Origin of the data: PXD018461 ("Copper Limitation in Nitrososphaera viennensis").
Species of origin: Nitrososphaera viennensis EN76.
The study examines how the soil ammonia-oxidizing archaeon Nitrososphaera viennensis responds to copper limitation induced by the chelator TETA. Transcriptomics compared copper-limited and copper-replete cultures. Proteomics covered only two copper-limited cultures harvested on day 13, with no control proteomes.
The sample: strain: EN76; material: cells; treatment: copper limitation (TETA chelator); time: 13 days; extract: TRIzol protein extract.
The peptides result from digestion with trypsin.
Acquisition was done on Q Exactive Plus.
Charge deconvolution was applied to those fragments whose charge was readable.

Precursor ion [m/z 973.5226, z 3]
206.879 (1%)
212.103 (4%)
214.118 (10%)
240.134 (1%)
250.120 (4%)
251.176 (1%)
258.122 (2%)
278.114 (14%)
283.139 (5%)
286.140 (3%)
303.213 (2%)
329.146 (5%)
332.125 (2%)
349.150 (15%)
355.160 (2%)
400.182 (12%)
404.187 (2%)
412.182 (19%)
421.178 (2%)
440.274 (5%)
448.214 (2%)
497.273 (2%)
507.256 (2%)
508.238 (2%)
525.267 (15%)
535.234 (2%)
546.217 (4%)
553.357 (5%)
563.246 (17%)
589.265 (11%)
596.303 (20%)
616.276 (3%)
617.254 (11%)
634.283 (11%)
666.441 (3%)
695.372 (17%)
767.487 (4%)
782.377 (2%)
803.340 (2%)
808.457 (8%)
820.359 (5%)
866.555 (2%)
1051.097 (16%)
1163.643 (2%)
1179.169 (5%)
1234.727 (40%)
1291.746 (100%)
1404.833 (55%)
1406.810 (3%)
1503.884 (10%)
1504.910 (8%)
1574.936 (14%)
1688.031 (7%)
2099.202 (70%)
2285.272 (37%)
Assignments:
mz,ion
212.103,int PN
214.118,int VN
250.120,int NY-CO
258.122,int AW
278.114,int NY
283.139,int PNA
286.140,b3
303.213,y2
329.146,int DVN
349.150,int NYA
355.160,int GPEA
400.182,b4
412.182,int PNAE
440.274,y3
525.267,int PNAEI
535.234,int NYAW
546.217,b5-NH3
553.357,y4
563.246,b5
596.303,int PNAEIA
616.276,b6-H2O
617.254,b6-NH3
634.283,b6
666.441,y5
767.487,y6
803.340,b7-NH3
820.359,b7
866.555,y7
1234.727,y11
1291.746,y12
1404.833,y13
1503.884,y14
1574.936,y15
1688.031,y16
2099.202,y20
2285.272,y21
Matches:
  ADVNYAWPNAEIAVLGPEAAVTIIHRK	confident
PTMs: none
Monoisotopic mass: 2917.5450 Da
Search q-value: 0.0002
From protein: Acetyl-CoA/ propionyl-CoA carboxylase, carboxyltransferase subunit (accB, A0A060HG54)
Residues: 416-442
Species: Nitrososphaera viennensis
Neutral mass: 2917.546 Da
Stretches of unproven order: A1-V3, P8-E11, P17-A20, R26-K27